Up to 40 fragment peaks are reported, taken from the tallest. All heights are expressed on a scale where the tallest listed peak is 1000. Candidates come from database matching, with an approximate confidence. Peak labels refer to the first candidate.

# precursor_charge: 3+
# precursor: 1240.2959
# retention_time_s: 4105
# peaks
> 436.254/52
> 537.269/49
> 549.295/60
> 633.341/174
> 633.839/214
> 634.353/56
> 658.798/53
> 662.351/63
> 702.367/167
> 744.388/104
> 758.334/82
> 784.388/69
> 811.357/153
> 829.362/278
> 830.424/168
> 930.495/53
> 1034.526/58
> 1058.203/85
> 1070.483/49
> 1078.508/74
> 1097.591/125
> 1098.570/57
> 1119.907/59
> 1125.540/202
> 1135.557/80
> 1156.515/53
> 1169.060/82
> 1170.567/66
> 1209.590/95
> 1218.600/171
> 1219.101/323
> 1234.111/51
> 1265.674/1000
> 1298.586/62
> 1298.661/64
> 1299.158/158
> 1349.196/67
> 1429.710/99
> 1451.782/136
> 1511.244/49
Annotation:
702.37 → y6+
830.42 → y7+ +Q
1097.59 → y10+ +PAV
549.30 → y10++
1265.67 → y12+ +PA
633.34 → y12++
1451.78 → y14+ +SV
758.33 → b8+
829.36 → b9+ +A
1156.52 → b12+ +PTE
1298.59 → b14+ +AA
811.36 → b9-H2O+
436.25 → internal-PAPAV
633.84 → y12++ isotope
Match: [+57.0215]-GDTPASATAPTEAAQIISAAGDTLSVPAPAVQPEESLK 0.35

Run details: This one is from Homo sapiens. The digesting enzyme was trypsin.